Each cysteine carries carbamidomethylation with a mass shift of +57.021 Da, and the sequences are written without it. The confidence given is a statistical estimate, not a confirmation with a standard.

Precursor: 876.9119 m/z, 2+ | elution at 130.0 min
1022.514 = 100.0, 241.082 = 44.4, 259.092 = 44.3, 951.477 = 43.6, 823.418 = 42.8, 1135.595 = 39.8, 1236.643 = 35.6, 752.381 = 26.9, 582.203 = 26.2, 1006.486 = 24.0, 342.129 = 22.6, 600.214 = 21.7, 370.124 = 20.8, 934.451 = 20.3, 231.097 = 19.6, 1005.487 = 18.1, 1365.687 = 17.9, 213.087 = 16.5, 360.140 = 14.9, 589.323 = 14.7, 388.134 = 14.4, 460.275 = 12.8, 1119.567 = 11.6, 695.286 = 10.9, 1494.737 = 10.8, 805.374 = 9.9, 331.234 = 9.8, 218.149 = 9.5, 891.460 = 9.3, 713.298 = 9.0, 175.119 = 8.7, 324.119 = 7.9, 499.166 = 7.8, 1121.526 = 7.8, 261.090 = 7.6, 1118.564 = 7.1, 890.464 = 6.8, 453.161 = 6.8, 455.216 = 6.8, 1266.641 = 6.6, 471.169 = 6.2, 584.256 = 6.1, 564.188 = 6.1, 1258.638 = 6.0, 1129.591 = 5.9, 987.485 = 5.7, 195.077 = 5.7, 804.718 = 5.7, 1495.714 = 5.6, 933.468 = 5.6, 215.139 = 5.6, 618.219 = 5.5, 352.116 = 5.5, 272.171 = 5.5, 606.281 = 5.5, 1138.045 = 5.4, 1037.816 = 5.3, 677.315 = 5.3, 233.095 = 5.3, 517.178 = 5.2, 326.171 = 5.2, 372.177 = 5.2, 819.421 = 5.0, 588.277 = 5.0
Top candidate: EEEETLAQAYEELAK
Chance of being right: 99%
Modifications: none
Calculated monoisotopic mass: 1751.8101 Da
Error: -0.5 ppm
Bonds covered: 12 of 14
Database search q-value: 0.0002
Neutral mass: 1751.809 Da
Termini: one end was not made by the enzyme
Residues the ladder does not order: A14-K15
Assignments: y2 at 218.15, y3 at 331.23, y4 at 460.28, y5 at 589.32, y6 at 752.38, y7 at 823.42, y8 at 951.48, y9 at 1022.51, y10 at 1135.60, y11 at 1236.64, y12 at 1365.69, y13 at 1494.74, b2 at 259.09, b3 at 388.13, b4 at 517.18, b5 at 618.22, y8-H2O at 933.47, y8-NH3 at 934.45, y9-NH3 at 1005.49, y10-NH3 at 1118.56, b2-H2O at 241.08, b3-H2O at 370.12, b4-H2O at 499.17, b5-H2O at 600.21, b6-H2O at 713.30, a2 at 231.10, a3 at 360.14, internal TL at 215.14, internal EEL at 372.18

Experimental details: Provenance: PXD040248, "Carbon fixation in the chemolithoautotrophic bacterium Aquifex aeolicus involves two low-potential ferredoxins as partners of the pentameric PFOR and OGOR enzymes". Species of origin: Aquifex aeolicus. Conditions of this sample: strain: VF5; material: cells; medium: SME mineral medium with thiosulfate under H2/CO2; time: late exponential phase; extract: total protein extract (5% SDS), S-Trap digestion. Digestion protease: trypsin. The mass spectrometer used was Q Exactive, with HCD as the fragmentation method.